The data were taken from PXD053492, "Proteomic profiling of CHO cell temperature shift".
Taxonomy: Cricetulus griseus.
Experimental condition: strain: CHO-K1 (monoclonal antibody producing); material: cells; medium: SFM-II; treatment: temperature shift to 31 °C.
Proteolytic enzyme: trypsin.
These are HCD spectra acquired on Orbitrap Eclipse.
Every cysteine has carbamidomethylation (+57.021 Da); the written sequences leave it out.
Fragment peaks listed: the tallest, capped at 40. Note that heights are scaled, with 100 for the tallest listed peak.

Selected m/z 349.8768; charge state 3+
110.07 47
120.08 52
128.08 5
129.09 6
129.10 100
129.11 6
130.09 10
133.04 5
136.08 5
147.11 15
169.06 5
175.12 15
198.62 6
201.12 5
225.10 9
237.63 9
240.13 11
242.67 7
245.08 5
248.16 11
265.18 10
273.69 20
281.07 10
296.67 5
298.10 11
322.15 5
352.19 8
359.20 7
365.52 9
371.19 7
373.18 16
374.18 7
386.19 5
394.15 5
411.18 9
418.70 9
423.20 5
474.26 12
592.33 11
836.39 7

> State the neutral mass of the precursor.
That works out to 1046.609 Da: (m/z − 1.00728) × 3.

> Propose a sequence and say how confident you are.
- KKGFLPETK (95%)

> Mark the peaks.
| m/z | ion |
|---|---|
| 129.10 | b2²⁺ |
| 120.08 | immonium F |
| 147.11 | y1 |
| 474.26 | y4 |
| 248.16 | y2 |
| 130.09 | y1-NH3 |
| 237.63 | y4²⁺ |

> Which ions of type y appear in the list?
y1, y2 and y4.

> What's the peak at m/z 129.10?
The identity of the m/z 129.10 peak is b2²⁺: the first 2 residues (KK), charge 2+.

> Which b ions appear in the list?
b2.

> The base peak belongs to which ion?
The ion at m/z 129.10 is b2²⁺, corresponding to the first 2 residues (KK), charge 2+.